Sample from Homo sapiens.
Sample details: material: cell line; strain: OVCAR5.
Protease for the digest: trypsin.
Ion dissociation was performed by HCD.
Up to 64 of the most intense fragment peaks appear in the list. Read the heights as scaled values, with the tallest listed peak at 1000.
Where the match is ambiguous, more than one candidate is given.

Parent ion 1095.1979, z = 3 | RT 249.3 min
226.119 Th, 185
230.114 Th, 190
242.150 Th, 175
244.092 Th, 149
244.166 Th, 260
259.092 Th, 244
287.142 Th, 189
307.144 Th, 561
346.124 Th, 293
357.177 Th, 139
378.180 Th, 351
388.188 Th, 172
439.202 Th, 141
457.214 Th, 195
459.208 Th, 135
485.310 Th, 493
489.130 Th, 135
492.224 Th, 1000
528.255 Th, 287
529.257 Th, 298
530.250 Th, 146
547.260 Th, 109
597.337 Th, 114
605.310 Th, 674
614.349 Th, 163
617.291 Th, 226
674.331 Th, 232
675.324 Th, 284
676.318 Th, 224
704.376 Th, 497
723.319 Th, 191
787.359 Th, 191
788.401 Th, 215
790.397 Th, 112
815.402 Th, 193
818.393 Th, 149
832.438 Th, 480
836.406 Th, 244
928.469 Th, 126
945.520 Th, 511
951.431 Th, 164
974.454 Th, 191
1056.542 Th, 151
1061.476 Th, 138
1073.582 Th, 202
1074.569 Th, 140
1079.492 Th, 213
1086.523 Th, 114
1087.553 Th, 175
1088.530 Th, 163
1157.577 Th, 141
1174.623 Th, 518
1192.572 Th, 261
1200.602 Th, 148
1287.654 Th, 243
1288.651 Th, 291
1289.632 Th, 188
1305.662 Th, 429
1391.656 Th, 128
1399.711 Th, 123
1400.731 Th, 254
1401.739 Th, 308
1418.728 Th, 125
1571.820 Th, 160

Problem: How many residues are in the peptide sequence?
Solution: 28 residues in total.

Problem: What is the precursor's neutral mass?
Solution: In daltons, 3282.572, from (m/z − 1.00728) × 3.

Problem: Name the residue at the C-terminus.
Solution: Lysine (K)

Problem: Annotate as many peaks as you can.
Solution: y2 +C(+57.02)K = 307.144, y3 +A = 378.180, y4 +N = 492.224, y5 +L = 605.310, y6 +V = 704.376, y7 +Q = 832.438, y8 +L = 945.520, y9 +Q = 1073.582, y10 +T = 1174.623, y11 +M = 1305.662, b6 = 723.319, b7 +L = 836.406, b8 +D = 951.431, b9 +Q = 1079.492, b10 +I = 1192.572, b12 +QA = 1391.656, y7-NH3 = 815.402, y9-NH3 = 1056.542, y11-H2O = 1287.654, y11-NH3 = 1288.651, y12-H2O = 1400.731, y12-NH3 = 1401.739, b7-H2O = 818.393, b9-H2O = 1061.476, internal TQ = 230.114, internal QI = 242.150, internal DQ = 244.092, internal EE = 259.092, internal TED = 346.124, internal LDQ = 357.177, internal TEDL = 459.208

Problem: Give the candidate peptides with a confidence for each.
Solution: YTTEDLLDQIQASEEEIMTQLQVLNAC(+57.02)K - 0.99

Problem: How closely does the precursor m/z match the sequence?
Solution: Theoretical m/z = 1095.1951, thus error = +2.5 ppm.

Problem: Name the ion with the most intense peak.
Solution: m/z 492.224 is y4: the last 4 residues (NACK), charge 1+.

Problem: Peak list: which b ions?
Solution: b6, b7, b8, b9, b10 and b12.